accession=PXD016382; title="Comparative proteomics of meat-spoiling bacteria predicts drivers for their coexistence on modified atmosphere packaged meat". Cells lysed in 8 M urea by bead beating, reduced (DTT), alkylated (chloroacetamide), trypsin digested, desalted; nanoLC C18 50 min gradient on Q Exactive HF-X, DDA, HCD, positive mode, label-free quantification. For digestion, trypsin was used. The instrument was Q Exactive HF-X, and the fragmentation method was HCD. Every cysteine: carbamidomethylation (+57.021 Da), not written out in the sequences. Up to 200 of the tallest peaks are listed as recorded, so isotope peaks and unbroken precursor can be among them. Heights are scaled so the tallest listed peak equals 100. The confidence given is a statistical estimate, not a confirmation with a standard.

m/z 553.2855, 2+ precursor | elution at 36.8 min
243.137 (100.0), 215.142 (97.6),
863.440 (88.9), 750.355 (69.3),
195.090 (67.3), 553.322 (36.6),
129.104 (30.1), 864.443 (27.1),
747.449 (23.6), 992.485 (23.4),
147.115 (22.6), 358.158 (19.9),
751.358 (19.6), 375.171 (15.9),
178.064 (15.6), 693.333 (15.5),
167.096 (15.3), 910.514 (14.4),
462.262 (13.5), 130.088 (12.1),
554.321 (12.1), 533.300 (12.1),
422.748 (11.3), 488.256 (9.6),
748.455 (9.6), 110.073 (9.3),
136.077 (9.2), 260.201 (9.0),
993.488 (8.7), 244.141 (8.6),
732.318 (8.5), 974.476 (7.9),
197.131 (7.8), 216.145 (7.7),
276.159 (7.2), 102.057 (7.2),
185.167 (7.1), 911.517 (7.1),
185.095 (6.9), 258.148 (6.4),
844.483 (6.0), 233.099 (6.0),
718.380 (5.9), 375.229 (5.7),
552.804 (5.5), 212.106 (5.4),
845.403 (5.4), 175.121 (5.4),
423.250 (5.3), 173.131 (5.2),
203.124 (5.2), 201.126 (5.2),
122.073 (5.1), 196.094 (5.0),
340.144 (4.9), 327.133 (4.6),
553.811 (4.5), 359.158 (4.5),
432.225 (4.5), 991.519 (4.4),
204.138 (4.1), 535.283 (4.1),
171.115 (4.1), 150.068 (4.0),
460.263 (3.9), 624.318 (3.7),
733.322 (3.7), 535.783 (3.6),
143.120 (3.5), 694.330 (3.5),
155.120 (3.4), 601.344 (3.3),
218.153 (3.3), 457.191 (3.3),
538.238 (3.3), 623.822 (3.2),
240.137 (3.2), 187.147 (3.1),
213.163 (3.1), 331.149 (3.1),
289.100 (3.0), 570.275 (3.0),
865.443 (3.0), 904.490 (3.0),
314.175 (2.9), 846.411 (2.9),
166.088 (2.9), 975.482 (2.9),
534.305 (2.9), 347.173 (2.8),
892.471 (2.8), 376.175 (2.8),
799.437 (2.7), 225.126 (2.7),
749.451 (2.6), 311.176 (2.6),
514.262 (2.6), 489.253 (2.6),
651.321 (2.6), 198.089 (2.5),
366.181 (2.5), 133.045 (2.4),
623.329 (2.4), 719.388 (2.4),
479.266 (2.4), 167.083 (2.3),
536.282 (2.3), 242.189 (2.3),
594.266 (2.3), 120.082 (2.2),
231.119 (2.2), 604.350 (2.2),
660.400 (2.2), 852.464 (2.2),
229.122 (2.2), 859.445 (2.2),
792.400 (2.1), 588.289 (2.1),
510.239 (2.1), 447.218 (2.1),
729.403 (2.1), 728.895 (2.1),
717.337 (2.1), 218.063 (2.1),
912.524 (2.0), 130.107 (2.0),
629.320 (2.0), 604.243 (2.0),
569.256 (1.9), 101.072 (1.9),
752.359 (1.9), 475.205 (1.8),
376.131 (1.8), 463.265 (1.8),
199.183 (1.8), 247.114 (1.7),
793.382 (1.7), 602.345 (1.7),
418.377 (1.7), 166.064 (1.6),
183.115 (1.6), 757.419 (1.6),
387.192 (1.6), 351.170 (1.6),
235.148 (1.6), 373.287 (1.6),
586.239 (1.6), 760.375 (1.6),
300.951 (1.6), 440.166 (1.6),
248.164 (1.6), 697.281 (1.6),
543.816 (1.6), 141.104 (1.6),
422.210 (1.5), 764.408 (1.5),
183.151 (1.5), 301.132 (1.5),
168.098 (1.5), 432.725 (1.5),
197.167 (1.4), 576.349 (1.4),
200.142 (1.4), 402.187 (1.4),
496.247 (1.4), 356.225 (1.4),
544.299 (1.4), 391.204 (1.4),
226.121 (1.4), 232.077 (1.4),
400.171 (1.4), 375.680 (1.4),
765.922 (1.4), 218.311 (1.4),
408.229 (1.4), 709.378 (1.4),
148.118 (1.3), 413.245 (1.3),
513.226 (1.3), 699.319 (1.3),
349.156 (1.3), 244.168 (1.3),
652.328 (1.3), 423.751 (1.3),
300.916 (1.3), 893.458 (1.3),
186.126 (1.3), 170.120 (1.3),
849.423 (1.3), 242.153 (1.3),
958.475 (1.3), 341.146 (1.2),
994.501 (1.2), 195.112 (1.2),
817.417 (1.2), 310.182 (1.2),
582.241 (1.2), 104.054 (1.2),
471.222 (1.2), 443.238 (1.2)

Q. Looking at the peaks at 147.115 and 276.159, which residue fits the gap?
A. Difference 129.044, in line with glutamate (E) (residue mass 129.043).

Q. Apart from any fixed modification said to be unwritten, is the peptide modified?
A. No modifications to list.

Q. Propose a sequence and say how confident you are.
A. IEIGCASVEK
How sure: highly likely
Alternative assignments: none close

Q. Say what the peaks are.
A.
ion	m/z
imm E	102.057
y1-H2O	129.104
y1-NH3	130.088
y1-H2O 13C	130.107
imm C(cam)	133.045
int IG-CO	143.120
y1	147.115
y1 13C	148.118
int IG	171.115
int VE-CO	201.126
a2	215.142
a2 13C	216.145
int GC	218.063
b2-H2O	225.126
int VE	229.122
int CA	232.077
b2	243.137
b2 13C	244.141
y2-H2O	258.148
y2	276.159
int GCA	289.100
int IGC	331.149
y6^2	347.173
b3	356.225
y3	375.229
y7^2	375.680
int GCAS	376.131
int ASVE	387.192
int IGCA	402.187
b4	413.245
y8^2	432.225
y8^2 13C	432.725
y4	462.262
y4 13C	463.265
y5	533.300
y5 13C	534.305
y6	693.333
y6 13C	694.330
y7	750.355
y7 13C	751.358
y7 13C2	752.359
y8	863.440
y8 13C	864.443
y8 13C2	865.443
y9-H2O	974.476
y9-H2O 13C	975.482
y9	992.485
y9 13C	993.488

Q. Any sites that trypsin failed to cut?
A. Missed cleavages: none.

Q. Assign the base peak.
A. The ion observed at m/z 243.137 is b2. It represents the first 2 residues (IE), charge 1+.